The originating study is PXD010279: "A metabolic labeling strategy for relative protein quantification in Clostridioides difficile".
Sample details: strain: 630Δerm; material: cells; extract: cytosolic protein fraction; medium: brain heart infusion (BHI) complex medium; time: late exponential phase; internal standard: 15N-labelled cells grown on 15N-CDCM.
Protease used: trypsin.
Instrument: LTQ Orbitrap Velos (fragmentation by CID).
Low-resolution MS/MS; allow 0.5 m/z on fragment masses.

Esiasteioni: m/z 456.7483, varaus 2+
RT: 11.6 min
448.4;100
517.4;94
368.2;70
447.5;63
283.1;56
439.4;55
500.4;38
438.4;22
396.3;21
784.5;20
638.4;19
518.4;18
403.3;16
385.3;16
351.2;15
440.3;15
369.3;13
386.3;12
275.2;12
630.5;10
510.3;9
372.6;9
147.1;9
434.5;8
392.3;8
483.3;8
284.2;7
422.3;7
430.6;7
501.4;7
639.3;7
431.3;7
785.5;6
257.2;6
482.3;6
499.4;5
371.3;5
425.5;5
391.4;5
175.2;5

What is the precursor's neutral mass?
Neutral mass: 911.482 Da; formula: (m/z − 1.00728) × 2.

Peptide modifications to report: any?
Yes. Reportable: cyclisation to pyroglutamate on the N-terminus.

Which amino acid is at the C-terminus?
The residue is lysine (K).

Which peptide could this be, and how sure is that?
(pyro)-QGNINQKK
Confidence: 0.99

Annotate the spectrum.
y1 = 147.1 | y2-18 = 257.2 | y2 = 275.2 | b3 = 283.1 | y3-18 = 385.3 | b4 = 396.3 | y3 = 403.3 | precursor-18^2+ = 447.5 | a5 = 482.3 | y4-18 = 499.4 | y4-17 = 500.4 | y4-17 M+1 = 501.4 | b5 = 510.3 | y4 = 517.4 | y4 M+1 = 518.4 | y5 = 630.5 | b6 = 638.4 | b6 M+1 = 639.3 | y7-17 = 784.5 | y7-17 M+1 = 785.5

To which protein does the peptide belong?
Gamma-aminobutyrate metabolism dehydratase/isomerase [includes: 4-hydroxybutyryl-coa dehydratase vinylacetyl-coa-delta-isomerase] (abfD, Q185L4), residues 474 to 481.